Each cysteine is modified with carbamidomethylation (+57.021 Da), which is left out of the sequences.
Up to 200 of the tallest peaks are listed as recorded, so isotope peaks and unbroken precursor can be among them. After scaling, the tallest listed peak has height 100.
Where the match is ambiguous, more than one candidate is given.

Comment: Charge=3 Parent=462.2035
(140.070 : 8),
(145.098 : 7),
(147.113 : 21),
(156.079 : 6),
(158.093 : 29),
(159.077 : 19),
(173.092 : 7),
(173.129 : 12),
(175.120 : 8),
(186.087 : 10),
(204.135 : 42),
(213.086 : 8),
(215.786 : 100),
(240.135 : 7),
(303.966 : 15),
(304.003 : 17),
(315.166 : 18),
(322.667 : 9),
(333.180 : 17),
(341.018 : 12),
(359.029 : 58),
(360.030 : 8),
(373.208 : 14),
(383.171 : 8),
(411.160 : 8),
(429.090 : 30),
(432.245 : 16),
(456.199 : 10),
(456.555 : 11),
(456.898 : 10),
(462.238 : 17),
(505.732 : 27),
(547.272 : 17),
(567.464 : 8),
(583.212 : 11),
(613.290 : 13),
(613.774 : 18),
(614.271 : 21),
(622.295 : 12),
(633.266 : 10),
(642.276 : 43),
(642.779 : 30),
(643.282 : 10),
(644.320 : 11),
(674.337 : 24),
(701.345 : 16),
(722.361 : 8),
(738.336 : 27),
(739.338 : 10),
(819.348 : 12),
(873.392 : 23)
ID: TGSEHGDGPDVEGK
Confidence: high, 99%
Calculated monoisotopic mass: 1383.5903 Da
Error: -1.1 ppm
Explained intensity: 42%
Bonds covered: 11 of 13
Taxon: Bos taurus
Matched peaks: 147.113 [y1], 159.077 [b2], 204.135 [y2], 315.166 [y3-H2O], 322.667 [y6++], 333.180 [y3], 411.160 [int(GSEH)], 432.245 [y4], 456.199 [parent-H2O+++], 505.732 [y10++], 547.272 [y5], 613.774 [y12++], 614.271 [y12++ iso1], 633.266 [y13-H2O++], 642.276 [y13++], 642.779 [y13++ iso1], 643.282 [y13++ iso2], 644.320 [y6], 701.345 [y7], 873.392 [y9]

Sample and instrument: Sample origin: Bos taurus. Recorded for this sample: material: testes parenchyma. Digestion of the proteins employed trypsin. Note that the data were acquired on Q Exactive with HCD fragmentation.